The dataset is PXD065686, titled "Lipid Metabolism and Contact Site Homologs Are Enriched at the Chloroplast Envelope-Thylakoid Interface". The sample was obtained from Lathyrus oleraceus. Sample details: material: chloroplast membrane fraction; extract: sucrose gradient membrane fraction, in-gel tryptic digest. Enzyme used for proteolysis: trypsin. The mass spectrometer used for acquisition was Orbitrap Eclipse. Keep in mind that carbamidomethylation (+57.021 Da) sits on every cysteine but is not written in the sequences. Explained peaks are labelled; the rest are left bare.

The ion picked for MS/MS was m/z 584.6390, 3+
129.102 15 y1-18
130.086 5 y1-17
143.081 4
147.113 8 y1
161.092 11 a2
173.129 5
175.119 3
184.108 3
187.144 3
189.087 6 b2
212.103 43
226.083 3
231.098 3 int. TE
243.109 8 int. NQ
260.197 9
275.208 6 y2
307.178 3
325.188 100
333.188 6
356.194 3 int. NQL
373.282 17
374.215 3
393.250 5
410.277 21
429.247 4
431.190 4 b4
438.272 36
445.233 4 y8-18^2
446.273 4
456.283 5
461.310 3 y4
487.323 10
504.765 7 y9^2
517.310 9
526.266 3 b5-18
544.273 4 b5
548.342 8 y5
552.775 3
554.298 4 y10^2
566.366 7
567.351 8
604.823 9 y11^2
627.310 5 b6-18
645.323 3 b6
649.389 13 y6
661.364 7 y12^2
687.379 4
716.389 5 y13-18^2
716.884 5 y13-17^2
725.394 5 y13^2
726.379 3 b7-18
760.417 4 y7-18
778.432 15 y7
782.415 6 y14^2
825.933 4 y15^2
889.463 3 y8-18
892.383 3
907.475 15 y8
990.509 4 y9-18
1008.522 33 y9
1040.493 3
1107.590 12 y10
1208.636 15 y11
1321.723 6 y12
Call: TSNQLTVTEETSSVKK
Confidence: 0.99
Chemical formula: C72H126N20O30 | Theoretical neutral mass: 1750.8949 Da | Error: +0.2 ppm | Intensity explained: 46% | Bond coverage: 14 of 15 | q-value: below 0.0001 | Protein's organism: Pisum sativum | Neutral mass: 1750.895 Da | Order not fixed by the main ion series: S13-V14